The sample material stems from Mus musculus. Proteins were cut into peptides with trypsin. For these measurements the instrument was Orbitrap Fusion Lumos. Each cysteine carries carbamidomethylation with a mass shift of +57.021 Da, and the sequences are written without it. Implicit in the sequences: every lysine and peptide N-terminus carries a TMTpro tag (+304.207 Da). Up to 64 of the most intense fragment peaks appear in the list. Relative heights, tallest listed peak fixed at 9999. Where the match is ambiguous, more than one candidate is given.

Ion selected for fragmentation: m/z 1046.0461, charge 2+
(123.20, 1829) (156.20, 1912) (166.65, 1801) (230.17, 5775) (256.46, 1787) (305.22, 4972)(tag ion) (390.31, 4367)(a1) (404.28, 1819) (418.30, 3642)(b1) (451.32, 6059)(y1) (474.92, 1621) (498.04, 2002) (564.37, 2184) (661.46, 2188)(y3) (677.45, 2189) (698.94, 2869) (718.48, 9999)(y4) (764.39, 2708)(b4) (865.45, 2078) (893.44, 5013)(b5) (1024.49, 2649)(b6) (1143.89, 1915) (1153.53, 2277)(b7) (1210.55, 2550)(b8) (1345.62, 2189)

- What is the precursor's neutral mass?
  Result 2090.078 Da; calc: (m/z − 1.00728) × 2.

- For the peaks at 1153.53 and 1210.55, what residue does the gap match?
  The gap equals 57.02 and corresponds to glycine (G), which has a residue mass of 57.02.

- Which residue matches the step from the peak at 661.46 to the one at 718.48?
  The step is 57.02; glycine (G) has residue mass 57.02 and matches it.

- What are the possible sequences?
  LGCEEMEGYGPLK
Confidence: 99%

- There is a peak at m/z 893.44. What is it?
  At m/z 893.44 the ion is b5, which denotes the first 5 residues (LGCEE), charge 1+.

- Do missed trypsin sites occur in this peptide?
  There are none.

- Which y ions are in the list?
  y1, y3 and y4.

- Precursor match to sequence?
  theoretical_mz=1046.0409; error=+4.9 ppm.